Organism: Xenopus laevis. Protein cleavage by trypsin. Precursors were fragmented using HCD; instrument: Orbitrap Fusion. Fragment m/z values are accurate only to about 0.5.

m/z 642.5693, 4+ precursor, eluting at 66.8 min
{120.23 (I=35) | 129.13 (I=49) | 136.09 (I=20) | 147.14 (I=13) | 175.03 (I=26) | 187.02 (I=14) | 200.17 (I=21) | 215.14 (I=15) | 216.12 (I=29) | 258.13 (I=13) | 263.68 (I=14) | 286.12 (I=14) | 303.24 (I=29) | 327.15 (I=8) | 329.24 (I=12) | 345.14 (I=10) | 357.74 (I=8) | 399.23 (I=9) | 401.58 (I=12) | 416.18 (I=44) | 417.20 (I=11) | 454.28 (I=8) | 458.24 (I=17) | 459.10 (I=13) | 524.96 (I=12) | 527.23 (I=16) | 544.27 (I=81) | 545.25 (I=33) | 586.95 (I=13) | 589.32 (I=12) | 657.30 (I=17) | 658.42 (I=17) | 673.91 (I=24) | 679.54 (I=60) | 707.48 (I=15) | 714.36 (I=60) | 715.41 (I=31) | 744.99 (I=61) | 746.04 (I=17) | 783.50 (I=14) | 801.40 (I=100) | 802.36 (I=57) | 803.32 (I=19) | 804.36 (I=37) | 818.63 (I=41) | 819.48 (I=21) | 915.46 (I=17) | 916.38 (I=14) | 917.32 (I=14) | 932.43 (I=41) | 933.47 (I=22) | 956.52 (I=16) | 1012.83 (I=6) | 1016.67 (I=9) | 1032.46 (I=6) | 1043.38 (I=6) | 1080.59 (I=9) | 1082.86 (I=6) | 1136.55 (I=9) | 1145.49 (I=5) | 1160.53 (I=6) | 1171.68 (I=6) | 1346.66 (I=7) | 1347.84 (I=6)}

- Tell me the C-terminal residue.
  Arginine (R)

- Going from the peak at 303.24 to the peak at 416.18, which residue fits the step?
  The separation is 112.94, consistent with leucine or isoleucine (L/I) at residue mass 113.08.

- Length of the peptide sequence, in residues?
  It contains 23 residues.

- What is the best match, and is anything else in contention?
  SKEIGGDVEKQADMFMSGIQLQR 99%

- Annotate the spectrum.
  y1 at 175.03, y2 at 303.24, y3 at 416.18, y4 at 544.27, y5 at 657.30, y5++ at 329.24, y6 at 714.36, y6++ at 357.74, y7 at 801.40, y8 at 932.43, b2 at 216.12, b3 at 345.14, b4 at 458.24, b5++ at 258.13, b10 at 1043.38, b11 at 1171.68, b13++ at 679.54, b14++ at 744.99, b15++ at 818.63, b19++ at 1012.83, y2-NH3 at 286.12, y3-NH3 at 399.23, y4-NH3 at 527.23, b3-H2O at 327.15, b9 or y8-NH3 at 915.46, immonium F at 120.23, y3 M+1 at 417.20, y4 M+1 at 545.25, y6 M+1 at 715.41, y7 M+1 at 802.36, y8 M+1 at 933.47

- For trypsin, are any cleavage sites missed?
  2: after K2 and K10.

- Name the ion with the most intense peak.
  You are looking at y7 at m/z 801.40, which corresponds to the last 7 residues (SGIQLQR), charge 1+.

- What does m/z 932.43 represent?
  m/z 932.43 represents y8, namely the last 8 residues (MSGIQLQR), charge 1+.